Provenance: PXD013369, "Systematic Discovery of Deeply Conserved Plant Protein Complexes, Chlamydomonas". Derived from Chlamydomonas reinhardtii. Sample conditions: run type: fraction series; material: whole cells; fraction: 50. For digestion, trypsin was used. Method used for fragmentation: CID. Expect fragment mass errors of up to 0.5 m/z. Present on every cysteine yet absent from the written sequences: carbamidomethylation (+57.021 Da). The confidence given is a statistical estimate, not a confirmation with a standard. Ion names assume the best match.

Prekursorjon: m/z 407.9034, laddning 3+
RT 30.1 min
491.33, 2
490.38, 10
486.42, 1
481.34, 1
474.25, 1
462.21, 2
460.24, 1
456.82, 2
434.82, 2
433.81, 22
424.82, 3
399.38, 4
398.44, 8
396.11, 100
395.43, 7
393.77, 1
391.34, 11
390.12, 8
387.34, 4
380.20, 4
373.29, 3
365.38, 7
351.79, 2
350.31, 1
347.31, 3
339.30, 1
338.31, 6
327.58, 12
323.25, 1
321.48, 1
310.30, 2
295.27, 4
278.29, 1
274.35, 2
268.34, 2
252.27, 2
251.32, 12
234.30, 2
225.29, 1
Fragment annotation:
ion	m/z
y3	387.34
y7^2+	398.44
y8^2+	433.81
y9^2+	490.38
y9^3+	327.58
Leading candidate: ELLAHSPSLVR - secure
Modifications: none
Chemical formula: C54H92N16O16
Explained intensity: 21%
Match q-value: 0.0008
Protein match: Uncharacterized protein (CHLRE_09g405400v5, A8J814)
Organism: Chlamydomonas reinhardtii
Order not shown by the fragments: E1-L2, H5-S8, L9-R11